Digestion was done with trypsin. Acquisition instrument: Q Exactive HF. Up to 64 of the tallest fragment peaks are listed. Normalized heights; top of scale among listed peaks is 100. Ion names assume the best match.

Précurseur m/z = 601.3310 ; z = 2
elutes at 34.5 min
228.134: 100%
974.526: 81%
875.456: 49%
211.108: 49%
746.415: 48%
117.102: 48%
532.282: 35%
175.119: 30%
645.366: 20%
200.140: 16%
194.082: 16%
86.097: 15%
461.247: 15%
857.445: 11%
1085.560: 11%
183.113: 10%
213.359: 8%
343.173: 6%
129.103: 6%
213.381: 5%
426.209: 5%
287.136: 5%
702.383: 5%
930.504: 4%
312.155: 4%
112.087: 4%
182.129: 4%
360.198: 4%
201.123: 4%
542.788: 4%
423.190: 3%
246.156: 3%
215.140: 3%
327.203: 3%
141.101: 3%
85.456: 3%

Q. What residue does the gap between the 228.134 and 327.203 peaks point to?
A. The interval measures 99.069 and matches valine (V), residue mass 99.068.

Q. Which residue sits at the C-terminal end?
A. Arginine, R.

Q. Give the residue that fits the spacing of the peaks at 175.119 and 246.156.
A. Observed difference: 71.037. Matching residue: alanine (A). Residue mass: 71.037.

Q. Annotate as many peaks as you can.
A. 86.097 is imm(L/I); 112.087 is imm(R-NH3); 175.119 is y1; 200.140 is a2; 211.108 is b2-NH3; 215.140 is int. TL; 228.134 is b2; 246.156 is y2; 287.136 is int. ATN; 327.203 is b3; 343.173 is y3-NH3; 360.198 is y3; 461.247 is y4; 532.282 is y5; 542.788 is y10-H2O 2+; 645.366 is y6; 746.415 is y7; 857.445 is y8-H2O; 875.456 is y8; 974.526 is y9; 1085.560 is y10-NH3

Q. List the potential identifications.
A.
1) VQVETLATNAR: 0.99